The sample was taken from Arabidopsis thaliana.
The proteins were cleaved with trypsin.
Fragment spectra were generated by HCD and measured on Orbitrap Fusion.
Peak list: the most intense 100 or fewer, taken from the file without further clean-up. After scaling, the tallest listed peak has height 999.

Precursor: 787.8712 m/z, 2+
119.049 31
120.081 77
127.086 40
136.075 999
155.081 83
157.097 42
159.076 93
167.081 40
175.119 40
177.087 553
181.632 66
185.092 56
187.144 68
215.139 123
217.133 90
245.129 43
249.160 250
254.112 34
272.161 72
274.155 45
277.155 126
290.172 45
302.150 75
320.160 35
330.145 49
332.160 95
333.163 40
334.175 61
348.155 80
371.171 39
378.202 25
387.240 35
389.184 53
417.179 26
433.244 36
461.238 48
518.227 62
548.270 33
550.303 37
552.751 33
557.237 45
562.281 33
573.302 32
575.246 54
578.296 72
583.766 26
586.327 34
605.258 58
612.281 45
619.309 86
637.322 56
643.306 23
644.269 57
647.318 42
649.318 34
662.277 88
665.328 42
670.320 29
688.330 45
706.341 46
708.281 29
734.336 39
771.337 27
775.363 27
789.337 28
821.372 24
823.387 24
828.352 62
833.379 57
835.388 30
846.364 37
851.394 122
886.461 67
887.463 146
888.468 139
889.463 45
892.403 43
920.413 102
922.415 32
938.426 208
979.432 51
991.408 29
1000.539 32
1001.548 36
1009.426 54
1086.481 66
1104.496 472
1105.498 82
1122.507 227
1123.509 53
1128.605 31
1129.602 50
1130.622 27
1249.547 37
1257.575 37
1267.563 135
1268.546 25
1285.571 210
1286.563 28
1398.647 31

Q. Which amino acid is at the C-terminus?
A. Glycine (G).

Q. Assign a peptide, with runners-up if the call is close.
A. YLGPFSGESPSYLTG
Match confidence: confident
Other possibilities: none

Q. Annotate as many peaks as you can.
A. 120.081 is immonium F, 127.086 is GP-CO internal, 136.075 is immonium Y, 155.081 is GP internal, 157.097 is SP-CO internal, 159.076 is y2-H2O, 167.081 is SP-H2O internal, 177.087 is y2, 185.092 is SP internal, 187.144 is LT-CO internal, 215.139 is LT internal, 217.133 is PF-CO internal, 245.129 is PF internal, 249.160 is a2, 272.161 is y3-H2O, 277.155 is b2, 290.172 is y3, 302.150 is GPF internal, 330.145 is PSY-H2O internal, 332.160 is PFS internal, 333.163 is PFS internal M+1, 334.175 is b3, 348.155 is PSY internal, 378.202 is YLT internal, 389.184 is GPFS internal, 461.238 is PSYL internal, 518.227 is PFSGE internal, 550.303 is a5, 578.296 is b5, 605.258 is PFSGES internal, 619.309 is y6-H2O, 637.322 is y6, 647.318 is b6-H2O, 665.328 is b6, 706.341 is y7-H2O, 833.379 is b8-H2O, 835.388 is y8-H2O, 851.394 is b8, 892.403 is y9-H2O, 920.413 is b9-H2O, 938.426 is b9, 979.432 is y10-H2O, 1104.496 is b11-H2O, 1105.498 is b11-H2O M+1, 1122.507 is b11, 1123.509 is b11 M+1, 1257.575 is a12, 1267.563 is b12-H2O, 1285.571 is b12, 1398.647 is b13

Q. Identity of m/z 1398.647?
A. At m/z 1398.647: b13, corresponding to the first 13 residues (YLGPFSGESPSYL), charge 1+.

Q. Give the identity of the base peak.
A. You are looking at immonium Y at m/z 136.075, which corresponds to the immonium ion of tyrosine.